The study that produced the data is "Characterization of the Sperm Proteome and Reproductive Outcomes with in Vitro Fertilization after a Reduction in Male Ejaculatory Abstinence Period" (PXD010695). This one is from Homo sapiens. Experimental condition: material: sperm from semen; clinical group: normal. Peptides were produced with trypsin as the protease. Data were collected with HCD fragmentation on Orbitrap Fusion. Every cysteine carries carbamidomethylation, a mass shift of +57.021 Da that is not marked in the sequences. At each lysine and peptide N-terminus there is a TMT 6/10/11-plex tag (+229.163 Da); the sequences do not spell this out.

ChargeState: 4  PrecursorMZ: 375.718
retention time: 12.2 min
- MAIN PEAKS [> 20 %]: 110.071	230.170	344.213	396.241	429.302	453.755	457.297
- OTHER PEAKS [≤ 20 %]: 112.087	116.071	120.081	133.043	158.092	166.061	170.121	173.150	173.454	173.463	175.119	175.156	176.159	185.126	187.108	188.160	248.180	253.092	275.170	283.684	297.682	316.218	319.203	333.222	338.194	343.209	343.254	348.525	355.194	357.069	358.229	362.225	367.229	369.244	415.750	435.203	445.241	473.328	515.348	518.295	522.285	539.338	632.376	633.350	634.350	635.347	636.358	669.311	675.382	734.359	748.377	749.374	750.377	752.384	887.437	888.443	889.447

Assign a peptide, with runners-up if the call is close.
NLHDVCKR
Reliability: good

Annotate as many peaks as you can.
110.071 (imm(H)), 112.087 (imm(R-NH3)), 133.043 (imm(C(cam))), 158.092 (y1-NH3), 175.119 (y1), 230.170 (tag ion), 253.092 (HD internal), 297.682 (b3++), 316.218 (a1), 338.194 (y3-NH3++), 344.213 (b1), 348.525 (y6+++), 355.194 (b4++), 396.241 (y4++), 429.302 (a2), 445.241 (y5-NH3++), 453.755 (y5++), 457.297 (b2), 515.348 (y2-NH3), 518.295 (CK internal), 522.285 (y6++), 675.382 (y3-NH3)